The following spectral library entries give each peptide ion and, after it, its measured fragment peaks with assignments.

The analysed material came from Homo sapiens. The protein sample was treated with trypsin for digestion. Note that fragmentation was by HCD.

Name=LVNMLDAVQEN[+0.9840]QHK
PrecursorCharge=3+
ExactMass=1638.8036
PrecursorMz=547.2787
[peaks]
185.166 100 [a2]; 129.103 45 [y1-H2O]; 110.072 37 [imm H]; 175.120 37; 170.093 37
727.340 35; 218.097 35; 213.161 27 [b2]; 767.338 25 [y6-NH3]; 120.082 23
246.092 22; 490.263 22; 589.333 22; 284.173 21 [y2]; 516.244 20
226.119 20; 527.260 18 [y4]; 1069.492 17 [y9]; 147.113 16 [y1]; 412.231 15 [y3]
229.119 14; 266.162 14 [y2-H2O]; 656.302 13 [y5]; 395.206 13 [y3-NH3]; 217.138 13
327.204 13 [b3]; 129.067 13; 530.337 13; 214.120 12; 325.190 12
766.354 12 [y6-H2O]; 954.468 12 [y8]; 784.358 12 [y6]; 702.416 12; 359.176 12 [NML internal]
361.221 11; 130.087 11 [y1-NH3]; 394.220 11 [y3-H2O]; 881.443 11; 900.516 10
240.099 10; 454.305 10; 102.056 10 [imm E]; 104.054 10 [imm M]; 201.125 10
883.417 10; 212.104 9; 136.077 9; 801.353 9; 131.082 8
159.078 8; 639.303 8; 215.140 8; 249.099 8; 156.078 8
183.114 8; 300.156 8 [LDA internal]; 243.135 7; 153.067 7; 1182.564 7
245.127 7; 199.109 7; 171.114 7; 143.119 7
Reliability: 0.99

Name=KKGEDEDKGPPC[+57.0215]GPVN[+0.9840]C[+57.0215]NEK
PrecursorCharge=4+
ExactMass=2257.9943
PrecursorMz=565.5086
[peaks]
665.253 100 [y5]; 699.820 94 [b13++]; 129.102 55 [b2++]; 136.076 44; 918.390 37 [y8]
764.322 32 [y6]; 542.770 32 [b10++]; 147.113 31 [y1]; 431.190 28 [y7++]; 861.374 24 [y7]
137.117 24; 550.225 21 [y4]; 169.134 19; 102.055 19 [imm E]; 549.259 18
557.264 17; 591.289 17 [b11++]; 671.299 17 [b12++]; 558.253 17; 133.043 16 [imm C(cam)]
691.308 16 [b13-NH3++]; 155.081 16 [GP internal]; 283.144 16; 120.081 15; 822.411 15
640.783 15; 930.319 14; 654.322 14; 216.098 14; 556.767 14
110.072 14; 431.697 14; 467.216 13; 204.135 13; 130.086 13 [y1-NH3]
127.087 12 [GP-CO internal]; 436.880 12; 436.548 12; 559.247 12; 765.335 11
155.127 11; 187.071 11 [GE internal]; 390.200 7 [y3]; 802.347 7 [b7]; 651.293 7
798.368 7; 171.150 6; 693.800 6; 812.364 6; 362.181 6 [b10+++]
562.252 6; 548.747 6; 555.266 6; 712.289 6; 173.092 6
534.250 6 [b10-NH3++]; 478.226 6; 143.118 6; 670.306 6 [b6-NH3]; 201.123 6
527.241 6; 926.422 6 [b17-H2O++]; 210.024 6; 137.105 6
Reliability: 0.98